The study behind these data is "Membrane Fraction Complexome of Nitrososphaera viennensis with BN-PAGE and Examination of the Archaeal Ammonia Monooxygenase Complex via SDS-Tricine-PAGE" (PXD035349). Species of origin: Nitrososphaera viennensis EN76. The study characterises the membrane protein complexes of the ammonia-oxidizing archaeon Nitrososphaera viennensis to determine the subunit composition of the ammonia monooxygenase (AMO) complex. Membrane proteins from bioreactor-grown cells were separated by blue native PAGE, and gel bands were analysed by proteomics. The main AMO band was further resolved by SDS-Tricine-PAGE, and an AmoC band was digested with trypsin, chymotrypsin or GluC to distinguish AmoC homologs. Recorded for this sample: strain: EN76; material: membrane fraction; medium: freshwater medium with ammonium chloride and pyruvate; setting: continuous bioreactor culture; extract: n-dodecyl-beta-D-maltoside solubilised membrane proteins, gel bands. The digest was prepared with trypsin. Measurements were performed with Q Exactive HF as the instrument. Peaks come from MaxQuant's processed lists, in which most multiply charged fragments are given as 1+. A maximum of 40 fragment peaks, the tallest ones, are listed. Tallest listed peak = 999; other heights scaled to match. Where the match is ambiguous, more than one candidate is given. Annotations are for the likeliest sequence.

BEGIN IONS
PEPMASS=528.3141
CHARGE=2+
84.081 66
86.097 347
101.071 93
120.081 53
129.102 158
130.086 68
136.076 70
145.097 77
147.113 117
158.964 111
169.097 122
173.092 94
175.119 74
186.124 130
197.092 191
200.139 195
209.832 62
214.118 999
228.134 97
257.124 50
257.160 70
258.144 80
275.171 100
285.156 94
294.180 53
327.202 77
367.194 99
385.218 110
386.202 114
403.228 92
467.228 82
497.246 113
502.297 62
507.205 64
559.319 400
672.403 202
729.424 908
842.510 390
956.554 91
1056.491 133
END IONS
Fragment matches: {"147.113": "y1", "275.171": "y2", "403.228": "y3", "502.297": "y4", "559.319": "y5", "672.403": "y6", "729.424": "y7", "842.510": "y8", "956.554": "y9", "214.118": "b2", "327.202": "b3", "129.102": "y1-H2O", "130.086": "y1-NH3", "257.160": "y2-H2O", "258.144": "y2-NH3", "385.218": "y3-H2O", "386.202": "y3-NH3", "197.092": "b2-NH3", "367.194": "b4-NH3", "186.124": "a2", "200.139": "int NI-CO", "228.134": "int NI", "257.124": "int QQ", "285.156": "int NIG", "84.081": "K-NH3 immonium", "86.097": "L/I immonium", "101.071": "Q immonium"}
Proposed sequence: VNIGLGVQQK 99%
Modifications: none
Theoretical neutral mass: 1054.6135 Da
Bonds covered: 9 of 9
Protein match: Putative digeranylgeranylglycerophospholipid reductase (NVIE_012510, A0A060HFV5)
Observed mass: 1054.614 Da
Order not fixed by the main ion series: none